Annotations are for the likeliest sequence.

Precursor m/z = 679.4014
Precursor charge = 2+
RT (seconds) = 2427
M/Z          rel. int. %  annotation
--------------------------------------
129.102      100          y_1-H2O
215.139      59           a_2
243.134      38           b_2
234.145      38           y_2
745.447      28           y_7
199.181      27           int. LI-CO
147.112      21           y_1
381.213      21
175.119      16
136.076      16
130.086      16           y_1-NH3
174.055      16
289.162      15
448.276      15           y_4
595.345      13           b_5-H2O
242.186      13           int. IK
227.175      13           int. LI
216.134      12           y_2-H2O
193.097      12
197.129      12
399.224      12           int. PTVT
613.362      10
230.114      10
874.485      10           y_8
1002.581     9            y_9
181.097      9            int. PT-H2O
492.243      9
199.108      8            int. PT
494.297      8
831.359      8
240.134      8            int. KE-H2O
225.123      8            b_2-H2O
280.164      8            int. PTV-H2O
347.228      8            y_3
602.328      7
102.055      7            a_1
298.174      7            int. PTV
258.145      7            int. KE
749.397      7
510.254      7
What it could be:
* ELIKEPTVTISK, 99%
Modifications: none
Chemical formula: C61H108N14O20
Precursor error: +1.3 ppm
Cleavages seen: 8 of 11
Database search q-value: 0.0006
Protein: Thioredoxin domain-containing protein 5 homolog (prtp, Q9VYV3)
Species: Drosophila melanogaster
Observed mass: 1356.788 Da

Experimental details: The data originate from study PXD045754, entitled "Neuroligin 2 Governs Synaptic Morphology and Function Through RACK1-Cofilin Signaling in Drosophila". Sampled organism(s): Drosophila melanogaster. Sample details: extract: affinity pull-down. Peptides were generated by digestion with trypsin. Note that the data were acquired on Q Exactive with HCD fragmentation.